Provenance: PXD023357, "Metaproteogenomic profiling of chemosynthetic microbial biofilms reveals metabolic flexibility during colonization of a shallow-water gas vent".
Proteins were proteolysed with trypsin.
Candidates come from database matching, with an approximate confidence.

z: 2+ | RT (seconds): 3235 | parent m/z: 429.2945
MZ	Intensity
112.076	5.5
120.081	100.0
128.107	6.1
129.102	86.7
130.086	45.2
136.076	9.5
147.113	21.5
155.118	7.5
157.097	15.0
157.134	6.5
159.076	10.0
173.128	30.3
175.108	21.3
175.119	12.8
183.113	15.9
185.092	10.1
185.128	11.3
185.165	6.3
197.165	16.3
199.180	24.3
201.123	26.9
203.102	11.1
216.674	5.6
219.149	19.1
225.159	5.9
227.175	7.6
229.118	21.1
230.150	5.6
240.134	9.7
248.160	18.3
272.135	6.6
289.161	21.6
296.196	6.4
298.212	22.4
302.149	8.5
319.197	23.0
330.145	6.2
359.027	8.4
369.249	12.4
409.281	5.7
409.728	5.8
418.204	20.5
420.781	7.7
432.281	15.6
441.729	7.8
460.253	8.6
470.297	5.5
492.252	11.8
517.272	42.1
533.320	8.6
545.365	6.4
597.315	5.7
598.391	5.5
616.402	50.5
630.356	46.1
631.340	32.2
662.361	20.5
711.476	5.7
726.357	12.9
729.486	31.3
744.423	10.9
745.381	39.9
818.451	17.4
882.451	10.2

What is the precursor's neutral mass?
Subtract 1.00728 from the m/z and multiply the result by 2: 856.574 Da.

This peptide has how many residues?
Its length is 8 residues.

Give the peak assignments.
147.113 (y1 +K); 248.160 (y2 +T); 319.197 (y3 +A); 432.281 (y4 +I); 545.365 (y5 +I); 616.402 (y6 +A); 729.486 (y7 +L); 711.476 (b7); 129.102 (y1-H2O); 130.086 (y1-NH3); 230.150 (y2-H2O); 598.391 (y6-H2O); 225.159 (b2-NH3); 296.196 (b3-NH3); 409.281 (b4-NH3); 420.781 (precursor-NH3++); 298.212 (int LAI); 369.249 (int AIIA)

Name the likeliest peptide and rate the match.
KLAIIATK
Confidence in the match: 99%

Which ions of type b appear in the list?
b7.